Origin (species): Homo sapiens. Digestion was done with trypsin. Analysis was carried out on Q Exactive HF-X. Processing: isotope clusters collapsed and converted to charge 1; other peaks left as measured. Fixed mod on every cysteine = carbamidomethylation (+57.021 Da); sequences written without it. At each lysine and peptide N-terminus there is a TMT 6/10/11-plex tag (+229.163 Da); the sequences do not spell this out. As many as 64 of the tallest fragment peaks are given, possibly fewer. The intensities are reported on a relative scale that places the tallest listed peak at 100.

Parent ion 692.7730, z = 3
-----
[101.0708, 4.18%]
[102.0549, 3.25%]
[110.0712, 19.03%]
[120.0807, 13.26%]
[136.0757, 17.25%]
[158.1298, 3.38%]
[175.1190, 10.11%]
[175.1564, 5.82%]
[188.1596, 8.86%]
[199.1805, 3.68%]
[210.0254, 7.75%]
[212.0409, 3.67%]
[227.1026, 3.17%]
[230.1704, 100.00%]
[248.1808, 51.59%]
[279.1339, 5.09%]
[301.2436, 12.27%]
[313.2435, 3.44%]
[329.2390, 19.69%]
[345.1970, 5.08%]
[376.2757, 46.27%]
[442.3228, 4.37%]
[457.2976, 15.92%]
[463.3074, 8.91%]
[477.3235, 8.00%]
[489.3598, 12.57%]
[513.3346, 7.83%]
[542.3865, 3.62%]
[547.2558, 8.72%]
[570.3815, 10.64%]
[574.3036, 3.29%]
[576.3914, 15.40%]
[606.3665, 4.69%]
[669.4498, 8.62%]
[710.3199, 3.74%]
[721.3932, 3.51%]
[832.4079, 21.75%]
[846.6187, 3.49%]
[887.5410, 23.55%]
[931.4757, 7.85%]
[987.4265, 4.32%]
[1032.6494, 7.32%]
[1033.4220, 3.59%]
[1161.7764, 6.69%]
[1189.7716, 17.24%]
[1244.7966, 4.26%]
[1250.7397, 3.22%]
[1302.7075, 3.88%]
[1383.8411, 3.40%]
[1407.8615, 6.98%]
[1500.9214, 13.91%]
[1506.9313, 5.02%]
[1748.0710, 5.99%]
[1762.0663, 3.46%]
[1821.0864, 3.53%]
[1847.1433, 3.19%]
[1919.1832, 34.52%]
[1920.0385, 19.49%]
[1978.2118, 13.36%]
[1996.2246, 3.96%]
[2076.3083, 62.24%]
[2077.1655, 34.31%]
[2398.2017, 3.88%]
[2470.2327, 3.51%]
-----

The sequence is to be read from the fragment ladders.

Taking the precursor at m/z 692.7730 with its charge of 3+, we get a neutral mass of 2075.297 Da.

y series, read from the C-terminus, starting from water plus a proton (19.018):
y1 376.2757: +357.2579 = K(+229.16)
y2 463.3074: +87.0317 = S
y3 576.3914: +113.0840 = L/I
y? 887.5410: +311.1496 = a gap that this step does not resolve
y? 1244.7966: +357.2556 = K(+229.16)
y? 1407.8615: +163.0649 = Y
y? 1506.9313: +99.0698 = V
y? 1748.0710: +241.1397 = a mass that would fit L/I + Q
Delta mass, final y ion to intact peptide (MH+): 328.23 = V with the terminal +229.16

b series (read from the N-terminus; start 1.007, a proton):
b1 329.2390: +328.2317 = V with the terminal +229.16
b2 457.2976: +128.0586 = Q
b3 570.3815: +113.0839 = L/I
b4 669.4498: +99.0683 = V
b6 1189.7716: +520.3218 = a mass that would fit K(+229.16) + Y
b? 1500.9214: +311.1498 = a gap that this step does not resolve
Remainder from the last b ion to MH+ minus water: 557.37 = a gap that this step does not resolve

What the steps support is VQLVYK{311.1498}LSK; they leave the rest open. Any L could be I.

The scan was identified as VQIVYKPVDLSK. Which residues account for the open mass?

PVD weighs 311.148, for the gap of 311.1498.
The peptide's calculated mass is 2075.296 Da.

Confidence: 99%
Identified fragments: Q immonium (101.0708) | Y immonium (136.0757) | cleaved tag (230.1704) | a1 (301.2436) | b1 (329.2390) | y1 (376.2757) | b2 (457.2976) | y2 (463.3074) | a3 (542.3865) | b3 (570.3815) | y3 (576.3914) | b4 (669.4498) | y6 (887.5410) | a6 (1161.7764) | b6 (1189.7716) | y7 (1244.7966) | y8 (1407.8615) | b9 (1500.9214) | y9 (1506.9313) | y11 (1748.0710) | prec (2076.3083)